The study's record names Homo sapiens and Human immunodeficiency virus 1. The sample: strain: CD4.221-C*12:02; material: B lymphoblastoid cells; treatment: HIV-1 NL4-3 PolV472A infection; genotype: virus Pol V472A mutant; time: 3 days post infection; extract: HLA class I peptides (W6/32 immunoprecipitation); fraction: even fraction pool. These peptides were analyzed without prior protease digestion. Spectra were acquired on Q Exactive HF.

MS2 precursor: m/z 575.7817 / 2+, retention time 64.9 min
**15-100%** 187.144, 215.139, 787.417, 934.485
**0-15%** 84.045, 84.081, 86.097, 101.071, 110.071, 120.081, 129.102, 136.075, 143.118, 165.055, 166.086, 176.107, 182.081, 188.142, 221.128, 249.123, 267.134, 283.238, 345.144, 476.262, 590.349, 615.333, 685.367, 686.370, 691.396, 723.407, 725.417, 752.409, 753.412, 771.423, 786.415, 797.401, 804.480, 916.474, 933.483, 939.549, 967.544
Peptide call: YNKPFFSTF [0.90]
Monoisotopic mass: 1149.5495 Da | Share of listed intensity explained: 11% | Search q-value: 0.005 | From protein: Solute carrier family 35 member F5 (SLC35F5, Q8WV83) | Species: Homo sapiens
Labelled peaks:
84.08: Imm-K-NH3
120.08: Imm-F
136.08: Imm-Y
166.09: y1
249.12: y2-H2O
267.13: y2
797.40: b6